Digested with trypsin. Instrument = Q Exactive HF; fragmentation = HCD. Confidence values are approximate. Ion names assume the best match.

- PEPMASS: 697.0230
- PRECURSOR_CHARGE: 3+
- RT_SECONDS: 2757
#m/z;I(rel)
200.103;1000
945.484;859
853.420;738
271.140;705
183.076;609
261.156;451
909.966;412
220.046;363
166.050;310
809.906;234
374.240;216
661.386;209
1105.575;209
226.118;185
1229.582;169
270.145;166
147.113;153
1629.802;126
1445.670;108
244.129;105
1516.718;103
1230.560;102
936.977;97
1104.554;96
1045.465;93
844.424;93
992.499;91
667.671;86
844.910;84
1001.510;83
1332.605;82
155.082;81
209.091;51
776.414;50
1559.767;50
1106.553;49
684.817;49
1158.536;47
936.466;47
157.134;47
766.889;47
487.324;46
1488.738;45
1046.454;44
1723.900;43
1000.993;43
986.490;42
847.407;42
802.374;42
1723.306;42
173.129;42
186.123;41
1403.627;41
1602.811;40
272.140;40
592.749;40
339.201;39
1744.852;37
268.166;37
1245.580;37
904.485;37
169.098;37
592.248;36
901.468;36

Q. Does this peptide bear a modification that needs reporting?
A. The answer is no.

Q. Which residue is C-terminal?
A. That is lysine (K).

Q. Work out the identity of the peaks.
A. [(147.113, "y1"), (261.156, "y2"), (374.240, "y3"), (487.324, "y4"), (661.386, "y6"), (776.414, "y7"), (809.906, "y14^2"), (853.420, "y15^2"), (909.966, "y16^2"), (945.484, "y17^2"), (200.103, "b2"), (271.140, "b3"), (244.129, "y2-NH3"), (844.424, "y15-H2O^2"), (844.910, "y15-NH3^2"), (936.977, "y17-NH3^2"), (1000.993, "y18-NH3^2"), (183.076, "b2-NH3")]

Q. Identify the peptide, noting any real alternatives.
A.
  AQALSSVNREEQDSSLLNK	99%